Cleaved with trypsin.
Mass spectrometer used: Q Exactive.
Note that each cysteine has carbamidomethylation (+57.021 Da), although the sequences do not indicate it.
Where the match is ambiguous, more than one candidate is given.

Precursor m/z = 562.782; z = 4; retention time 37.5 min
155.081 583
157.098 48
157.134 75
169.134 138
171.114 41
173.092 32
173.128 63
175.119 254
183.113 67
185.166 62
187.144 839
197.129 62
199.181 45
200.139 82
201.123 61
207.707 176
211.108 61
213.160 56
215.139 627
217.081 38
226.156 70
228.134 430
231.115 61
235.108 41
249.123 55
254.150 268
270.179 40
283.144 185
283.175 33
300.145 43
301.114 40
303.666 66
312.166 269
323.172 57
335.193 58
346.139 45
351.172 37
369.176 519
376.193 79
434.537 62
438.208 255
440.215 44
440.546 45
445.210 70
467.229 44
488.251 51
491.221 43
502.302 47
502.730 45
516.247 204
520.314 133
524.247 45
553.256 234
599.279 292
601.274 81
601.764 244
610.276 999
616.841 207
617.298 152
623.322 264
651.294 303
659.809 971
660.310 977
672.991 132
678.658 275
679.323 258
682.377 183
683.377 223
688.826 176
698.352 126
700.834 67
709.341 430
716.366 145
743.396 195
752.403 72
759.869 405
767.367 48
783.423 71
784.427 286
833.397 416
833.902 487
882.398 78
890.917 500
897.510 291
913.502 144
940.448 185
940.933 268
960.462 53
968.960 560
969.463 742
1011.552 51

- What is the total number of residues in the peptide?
  The peptide is 19 residues long.

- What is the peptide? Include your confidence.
  LTPGVDFTVVNTEHDERYR
Chance of being right: 0.99

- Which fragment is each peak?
  internal PG = 155.081, internal GV = 157.098, internal TV-CO = 173.128, y1+ = 175.119, internal TV-H2O = 183.113, a2+ = 187.144, b2-H2O+ = 197.129, internal TV = 201.123, b2+ = 215.139, internal FT-H2O = 231.115, internal FT = 249.123, internal PGV = 254.150, y4++ = 312.166, y8+++ = 369.176, y6++ = 438.208, y10+++ = 440.215, y10+++ 13C = 440.546, y7++ = 502.730, internal PGVDF = 516.247, y8++ = 553.256, y9-H2O++ = 601.274, y9-NH3++ = 601.764, y9++ = 610.276, y4+ = 623.322, y10-NH3++ = 651.294, y10++ = 659.809, y10++ 13C = 660.310, y17+++ = 678.658, y11-NH3++ = 700.834, y11++ = 709.341, y12++ = 759.869, y13++ = 833.397, y13++ 13C = 833.902, y14-NH3++ = 882.398, y14++ = 890.917, y15++ = 940.448, y16++ = 968.960, y16++ 13C = 969.463, b10-H2O+ = 1011.552

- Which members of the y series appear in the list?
  y1, y4, y6, y7, y8, y9, y10, y11, y12, y13, y14, y15, y16 and y17.

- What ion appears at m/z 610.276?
  m/z 610.276 corresponds to y9++, i.e. the last 9 residues (NTEHDERYR), charge 2+.

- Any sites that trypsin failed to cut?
  1, namely after R17.

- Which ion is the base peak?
  m/z 610.276 corresponds to y9++, i.e. the last 9 residues (NTEHDERYR), charge 2+.